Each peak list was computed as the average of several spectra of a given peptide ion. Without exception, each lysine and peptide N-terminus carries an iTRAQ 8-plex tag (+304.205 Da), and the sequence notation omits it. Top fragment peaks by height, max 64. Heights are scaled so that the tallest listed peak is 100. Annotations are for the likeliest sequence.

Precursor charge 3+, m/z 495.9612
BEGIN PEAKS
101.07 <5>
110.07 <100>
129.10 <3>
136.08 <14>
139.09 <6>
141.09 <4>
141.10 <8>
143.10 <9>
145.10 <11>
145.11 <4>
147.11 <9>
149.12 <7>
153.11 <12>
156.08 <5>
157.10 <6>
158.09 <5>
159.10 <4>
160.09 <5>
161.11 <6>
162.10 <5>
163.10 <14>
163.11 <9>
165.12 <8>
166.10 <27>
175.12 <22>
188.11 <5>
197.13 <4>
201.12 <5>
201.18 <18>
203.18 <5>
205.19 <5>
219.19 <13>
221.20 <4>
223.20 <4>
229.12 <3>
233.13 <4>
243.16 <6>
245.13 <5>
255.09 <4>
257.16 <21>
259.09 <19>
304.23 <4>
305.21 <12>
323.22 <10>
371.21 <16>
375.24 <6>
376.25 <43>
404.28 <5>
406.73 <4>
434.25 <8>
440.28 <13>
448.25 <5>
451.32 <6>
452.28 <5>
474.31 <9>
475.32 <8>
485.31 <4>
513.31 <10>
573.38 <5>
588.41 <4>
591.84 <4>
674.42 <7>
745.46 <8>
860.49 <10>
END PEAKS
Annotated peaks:
- 175.12: y1 +R
- 375.24: y3 +LS
- 474.31: y4 +V
- 573.38: y5 +V
- 674.42: y6 +T
- 745.46: y7 +A
- 860.49: y8 +D
- 376.25: b1 +A
- 513.31: b2 +H
- 257.16: b2^2
- 371.21: b4^2 +LD
- 406.73: b5^2 +A
- 158.09: y1-NH3
- 245.13: y2-NH3
- 448.25: b6-H2O^2
- 485.31: a2
- 201.12: int(TV)
- 229.12: int(LD)
- 110.07: Imm-H
- 305.21: intact tag
Putative IDs:
#1 AHLDATVVLSR [secure]
Modifications: only the fixed ones | Formula: C58[13C]7H112N19[15N]O19 | Explained intensity: 47% | Backbone bonds with an ion: 9 of 10 | From protein: ATP synthase subunit beta (atpD, P0ABB4) | Location: 314-324 | Protein's organism: Escherichia coli

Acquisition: The sample is from Escherichia coli. Ion dissociation was performed by HCD.